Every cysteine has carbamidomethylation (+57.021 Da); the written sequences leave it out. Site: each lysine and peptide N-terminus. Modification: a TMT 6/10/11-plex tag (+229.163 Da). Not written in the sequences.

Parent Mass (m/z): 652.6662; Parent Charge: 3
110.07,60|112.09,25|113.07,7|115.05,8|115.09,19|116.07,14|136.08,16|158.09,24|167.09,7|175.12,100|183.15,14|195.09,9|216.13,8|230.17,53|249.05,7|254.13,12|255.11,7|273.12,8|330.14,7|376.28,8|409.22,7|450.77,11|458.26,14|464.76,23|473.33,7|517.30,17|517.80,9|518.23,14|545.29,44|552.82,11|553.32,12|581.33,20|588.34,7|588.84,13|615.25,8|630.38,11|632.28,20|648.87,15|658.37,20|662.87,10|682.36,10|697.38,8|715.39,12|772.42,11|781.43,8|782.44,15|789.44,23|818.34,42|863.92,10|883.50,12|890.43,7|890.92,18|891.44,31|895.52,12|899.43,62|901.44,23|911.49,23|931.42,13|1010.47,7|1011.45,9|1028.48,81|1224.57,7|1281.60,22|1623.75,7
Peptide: GGNSLGGRPLGENGGGGDR (prob. 99%)
PTMs: only the fixed ones; Formula: C75[13C]4H131N28[15N]O29; Theoretical neutral mass: 1954.9772 Da; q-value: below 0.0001; Precursor neutral mass: 1954.977 Da; Order not shown by the fragments: G1-N3, G11-E12, G14-D18
Annotation: immonium R-NH3 at 112.09, internal GG at 115.05, y1-NH3 at 158.09, y1 at 175.12, tag ion at 230.17, y2-NH3 at 273.12, y3-NH3 at 330.14, b3 at 458.26, b8(2+) at 464.76, a4 at 517.30, y6 at 518.23, b4 at 545.29, y7-NH3 at 615.25, a5 at 630.38, y7 at 632.28, b5 at 658.37, b12(2+) at 662.87, b6-H2O at 697.38, b6 at 715.39, b7 at 772.42, y9 at 818.34, b18(2+) at 891.44, b8-NH3 at 911.49, y10 at 931.42, y11-H2O at 1010.47, y11-NH3 at 1011.45, y11 at 1028.48, y13-NH3 at 1224.57, y14-NH3 at 1281.60

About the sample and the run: Species: Drosophila melanogaster. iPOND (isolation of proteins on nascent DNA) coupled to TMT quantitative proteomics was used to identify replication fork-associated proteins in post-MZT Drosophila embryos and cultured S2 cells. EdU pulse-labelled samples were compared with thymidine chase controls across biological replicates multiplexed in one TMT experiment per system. Experimental condition: extract: iPOND streptavidin pull-down of EdU-labelled nascent chromatin; multiplexed conditions: EdU pulse and thymidine chase replicates. Proteolytic enzyme: trypsin. Which fragmentation method? HCD.